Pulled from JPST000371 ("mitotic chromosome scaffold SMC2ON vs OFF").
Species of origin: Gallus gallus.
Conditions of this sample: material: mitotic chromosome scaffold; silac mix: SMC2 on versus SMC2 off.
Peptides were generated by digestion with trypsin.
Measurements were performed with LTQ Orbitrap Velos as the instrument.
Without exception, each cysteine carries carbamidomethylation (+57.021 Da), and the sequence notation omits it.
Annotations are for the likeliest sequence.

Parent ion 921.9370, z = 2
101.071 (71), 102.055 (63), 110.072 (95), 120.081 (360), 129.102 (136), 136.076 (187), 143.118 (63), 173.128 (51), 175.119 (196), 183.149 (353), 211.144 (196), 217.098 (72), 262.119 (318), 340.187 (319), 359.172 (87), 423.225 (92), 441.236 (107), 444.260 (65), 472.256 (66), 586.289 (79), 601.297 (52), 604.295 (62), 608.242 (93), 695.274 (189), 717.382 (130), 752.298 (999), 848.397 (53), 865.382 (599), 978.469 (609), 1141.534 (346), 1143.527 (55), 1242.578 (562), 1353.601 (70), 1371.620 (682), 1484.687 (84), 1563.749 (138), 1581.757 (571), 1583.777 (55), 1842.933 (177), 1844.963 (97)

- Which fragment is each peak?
  - y1+, 175.12
- y5+, 608.24
- y6+, 695.27
- y7+, 752.30
- y8+, 865.38
- y9+, 978.47
- y10+, 1141.53
- y11+, 1242.58
- y12+, 1371.62
- y13+, 1484.69
- y14+, 1581.76
- y15++, 848.40
- b2+, 262.12
- b3+, 359.17
- b4+, 472.26
- b5+, 601.30
- y12-H2O+, 1353.60
- y14-H2O+, 1563.75
- a4+, 444.26
- internal PI-CO, 183.15
- internal PI, 211.14
- internal PIE, 340.19
- internal PIET, 441.24
- internal PIETY, 604.30
- internal PIETYL, 717.38
- E immonium, 102.06
- F immonium, 120.08
- Y immonium, 136.08

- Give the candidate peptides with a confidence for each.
  FNPIETYLLGSCASDR (confident, 99%)

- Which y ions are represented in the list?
  y1, y5, y6, y7, y8, y9, y10, y11, y12, y13, y14 and y15.

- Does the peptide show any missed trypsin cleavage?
  Zero missed sites.

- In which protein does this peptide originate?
  DDB1- and CUL4-associated factor 13 (DCAF13, Q5ZLK1), residues 204 to 219.